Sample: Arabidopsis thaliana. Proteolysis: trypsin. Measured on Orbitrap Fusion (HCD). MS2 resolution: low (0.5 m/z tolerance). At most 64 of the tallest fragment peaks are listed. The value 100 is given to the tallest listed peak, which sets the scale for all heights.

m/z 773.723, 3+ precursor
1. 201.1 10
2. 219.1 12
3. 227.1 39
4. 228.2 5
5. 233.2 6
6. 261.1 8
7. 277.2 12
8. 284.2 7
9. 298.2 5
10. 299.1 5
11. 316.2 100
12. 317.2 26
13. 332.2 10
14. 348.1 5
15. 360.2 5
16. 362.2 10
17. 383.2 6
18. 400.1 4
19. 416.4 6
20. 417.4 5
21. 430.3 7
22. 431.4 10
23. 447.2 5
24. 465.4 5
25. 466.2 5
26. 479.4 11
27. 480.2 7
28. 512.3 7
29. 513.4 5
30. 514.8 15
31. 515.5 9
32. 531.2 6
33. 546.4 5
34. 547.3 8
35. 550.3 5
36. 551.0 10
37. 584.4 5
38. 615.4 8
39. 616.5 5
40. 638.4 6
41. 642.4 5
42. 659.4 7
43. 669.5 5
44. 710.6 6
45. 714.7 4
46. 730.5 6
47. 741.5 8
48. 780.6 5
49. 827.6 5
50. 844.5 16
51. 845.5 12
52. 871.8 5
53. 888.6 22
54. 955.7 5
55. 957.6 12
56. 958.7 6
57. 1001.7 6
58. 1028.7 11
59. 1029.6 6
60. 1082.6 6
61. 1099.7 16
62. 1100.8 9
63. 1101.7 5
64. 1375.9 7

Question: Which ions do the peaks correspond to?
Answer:
219.1 → y2
233.2 → a2
261.1 → b2
298.2 → y3-H2O
316.2 → y3
332.2 → b3
479.4 → b9++
512.3 → y5
514.8 → b10++
550.3 → b11++
615.4 → b6
730.5 → b7
844.5 → b8
957.6 → b9
958.7 → b9 iso1
1028.7 → b10
1029.6 → b10 iso1
1082.6 → b11-NH3
1099.7 → b11
1100.8 → b11 iso1
1375.9 → b13

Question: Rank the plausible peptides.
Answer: {"M[+15.9949]LALGIDNIAAFEFVDAPVPEA": "almost certain"}

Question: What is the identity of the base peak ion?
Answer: mz=316.2; ion=y3; description=the last 3 residues (PEA), charge 1+